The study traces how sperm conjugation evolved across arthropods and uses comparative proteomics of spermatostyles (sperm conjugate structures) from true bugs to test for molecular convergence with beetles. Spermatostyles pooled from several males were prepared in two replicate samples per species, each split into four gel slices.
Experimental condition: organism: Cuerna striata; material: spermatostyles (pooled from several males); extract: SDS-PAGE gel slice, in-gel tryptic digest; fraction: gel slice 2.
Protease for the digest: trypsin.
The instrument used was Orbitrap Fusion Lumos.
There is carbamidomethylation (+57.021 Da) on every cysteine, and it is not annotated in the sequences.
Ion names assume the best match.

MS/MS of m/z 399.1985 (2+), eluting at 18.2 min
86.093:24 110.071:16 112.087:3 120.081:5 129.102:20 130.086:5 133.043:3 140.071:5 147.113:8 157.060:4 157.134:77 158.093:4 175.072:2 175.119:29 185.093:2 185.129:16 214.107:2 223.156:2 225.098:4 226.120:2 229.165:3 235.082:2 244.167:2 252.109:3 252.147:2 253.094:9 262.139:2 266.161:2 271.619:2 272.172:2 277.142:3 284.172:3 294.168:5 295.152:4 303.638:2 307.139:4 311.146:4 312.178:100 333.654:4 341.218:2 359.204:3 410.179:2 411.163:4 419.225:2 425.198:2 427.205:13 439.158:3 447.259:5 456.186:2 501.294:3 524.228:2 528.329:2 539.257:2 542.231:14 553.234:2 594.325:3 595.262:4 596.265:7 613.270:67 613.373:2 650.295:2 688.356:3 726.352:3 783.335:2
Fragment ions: 175.119 y1, 312.178 y2, 427.205 y3, 542.231 y4, 271.619 y4²⁺, 613.270 y5, 307.139 y5²⁺, 726.352 y6, 185.129 b2, 158.093 y1-NH3, 294.168 y2-H2O, 295.152 y2-NH3, 410.179 y3-NH3, 595.262 y5-H2O, 157.134 a2, 225.098 int DH-CO, 253.094 int DH, 439.158 int ADDH, 110.071 immonium H, 112.087 immonium R-NH3
Peptide: AIADDHR [confident, 99%]
Modifications: none; Molecular formula: C32H52N12O12; Mass error: -0.4 ppm; Neutral mass: 796.382 Da; Order taken from the database: none